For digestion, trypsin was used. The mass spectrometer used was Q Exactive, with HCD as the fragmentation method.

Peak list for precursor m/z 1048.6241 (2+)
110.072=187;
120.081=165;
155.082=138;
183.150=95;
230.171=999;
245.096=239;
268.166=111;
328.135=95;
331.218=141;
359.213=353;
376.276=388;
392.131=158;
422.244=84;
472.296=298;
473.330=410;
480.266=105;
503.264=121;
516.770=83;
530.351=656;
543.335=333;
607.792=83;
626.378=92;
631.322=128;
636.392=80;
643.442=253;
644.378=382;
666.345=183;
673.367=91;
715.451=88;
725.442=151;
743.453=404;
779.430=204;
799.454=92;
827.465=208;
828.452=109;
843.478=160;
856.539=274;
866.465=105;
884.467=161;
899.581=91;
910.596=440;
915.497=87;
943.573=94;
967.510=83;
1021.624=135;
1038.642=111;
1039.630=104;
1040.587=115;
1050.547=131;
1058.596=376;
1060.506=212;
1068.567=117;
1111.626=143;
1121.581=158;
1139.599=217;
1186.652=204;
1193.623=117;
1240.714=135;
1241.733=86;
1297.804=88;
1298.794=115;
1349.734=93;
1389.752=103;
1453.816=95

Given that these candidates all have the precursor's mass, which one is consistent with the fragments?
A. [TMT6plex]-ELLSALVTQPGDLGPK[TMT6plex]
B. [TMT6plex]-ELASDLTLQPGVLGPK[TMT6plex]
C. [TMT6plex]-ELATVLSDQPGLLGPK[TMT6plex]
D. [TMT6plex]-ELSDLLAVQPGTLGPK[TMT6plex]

Option C.

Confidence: 0.99
Ion assignments:
* 376.276 = y1
* 473.330 = y2
* 530.351 = y3
* 643.442 = y4
* 910.596 = y7
* 1038.642 = y8
* 1240.714 = y10
* 359.213 = b1
* 472.296 = b2
* 543.335 = b3
* 644.378 = b4
* 743.453 = b5
* 856.539 = b6
* 943.573 = b7
* 1058.596 = b8
* 1186.652 = b9
* 1453.816 = b12
* 1021.624 = y8-NH3
* 626.378 = b4-H2O
* 725.442 = b5-H2O
* 1040.587 = b8-H2O
* 331.218 = a1
* 1039.630 = precursor-H2O++
* 155.082 = internal PG
* 268.166 = internal PGL
* 230.171 = intact tag